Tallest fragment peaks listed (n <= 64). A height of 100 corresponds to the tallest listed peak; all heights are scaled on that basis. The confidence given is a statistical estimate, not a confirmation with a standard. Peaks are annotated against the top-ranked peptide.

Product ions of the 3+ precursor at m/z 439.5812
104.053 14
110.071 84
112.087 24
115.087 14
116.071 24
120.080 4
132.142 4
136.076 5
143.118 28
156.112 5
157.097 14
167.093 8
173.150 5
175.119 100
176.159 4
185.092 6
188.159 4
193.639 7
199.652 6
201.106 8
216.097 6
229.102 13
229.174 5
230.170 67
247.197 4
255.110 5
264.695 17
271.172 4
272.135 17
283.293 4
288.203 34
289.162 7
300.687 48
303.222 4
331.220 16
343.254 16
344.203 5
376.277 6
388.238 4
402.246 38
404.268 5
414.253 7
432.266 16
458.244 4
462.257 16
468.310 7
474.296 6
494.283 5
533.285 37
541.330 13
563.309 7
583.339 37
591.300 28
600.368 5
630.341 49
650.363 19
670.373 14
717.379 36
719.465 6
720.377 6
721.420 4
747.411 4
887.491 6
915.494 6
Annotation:
175.119  y1
289.162  y2
402.246  y3
533.285  y4
630.341  y5
717.379  y6
193.639  b1++
600.368  b3
300.687  b3++
344.203  b4++
915.494  b6
458.244  b6++
272.135  y2-NH3
468.310  b2-NH3
583.339  b3-NH3
670.373  b4-NH3
887.491  a6
157.097  int. SP-CO
185.092  int. SP
201.106  int. PM-CO
229.102  int. PM
104.053  M immonium
112.087  R-NH3 immonium
230.170  cleaved tag
Candidates, best first:
1. [TMT6plex]-RVDSPMLNR - very strong, 99%
Mods: a TMT 6/10/11-plex tag on the N-terminus; Share of listed intensity explained: 55%; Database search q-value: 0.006; Protein match: Serine/threonine-protein kinase BRSK2 (BRSK2, Q8IWQ3); Organism: Homo sapiens; Observed mass: 1315.722 Da; Stretches of unproven order: V2-D3

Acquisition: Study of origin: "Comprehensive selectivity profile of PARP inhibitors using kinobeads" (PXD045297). Sample from Homo sapiens. Sample details: material: lysate mix of HEK293, K-562, HepG2 cells and placenta; method: kinobeads pull-down, TMT labelled. Digestion: trypsin.